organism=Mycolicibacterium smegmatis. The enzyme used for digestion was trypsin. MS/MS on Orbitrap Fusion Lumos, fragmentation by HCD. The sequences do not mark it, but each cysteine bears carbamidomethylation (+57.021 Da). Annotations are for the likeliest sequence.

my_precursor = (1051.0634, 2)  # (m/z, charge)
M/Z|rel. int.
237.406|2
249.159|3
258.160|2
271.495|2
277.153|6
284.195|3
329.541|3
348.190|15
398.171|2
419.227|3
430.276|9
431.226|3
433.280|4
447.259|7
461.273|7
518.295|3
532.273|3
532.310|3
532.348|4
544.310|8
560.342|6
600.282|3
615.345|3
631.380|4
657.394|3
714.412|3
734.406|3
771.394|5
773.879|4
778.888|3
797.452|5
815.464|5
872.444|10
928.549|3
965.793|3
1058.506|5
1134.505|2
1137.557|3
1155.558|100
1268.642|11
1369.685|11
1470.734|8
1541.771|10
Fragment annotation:
m/z 430.276: y4
m/z 771.394: y7 +PED
m/z 872.444: y8 +T
m/z 1058.506: y10 +GE
m/z 1155.558: y11 +P
m/z 1268.642: y12 +L
m/z 1369.685: y13 +T
m/z 1470.734: y14 +T
m/z 1541.771: y15 +A
m/z 277.153: b2 +YL
m/z 348.190: b3 +A
m/z 461.273: b4 +L
m/z 560.342: b5 +V
m/z 631.380: b6 +A
m/z 1137.557: y11-H2O
m/z 714.412: b7-H2O
m/z 815.464: b8-H2O
m/z 928.549: b9-H2O
m/z 249.159: a2
m/z 433.280: a4
m/z 532.348: a5
m/z 284.195: int(ALV)
Best candidate: YLALVATTLPGETPEDIAAR - almost certain
Modified residues: none | Calculated monoisotopic mass: 2100.1103 Da | Mass error: +0.9 ppm | Matched intensity: 77% | Bonds covered: 12 of 19 | Source protein: Glycosyl hydrolase family protein 76 (MSMEG_0740, A0QQF8) | Organism: Mycolicibacterium smegmatis | Order not fixed by the main ion series: Y1-L2, G11-E12, P14-D16, I17-R20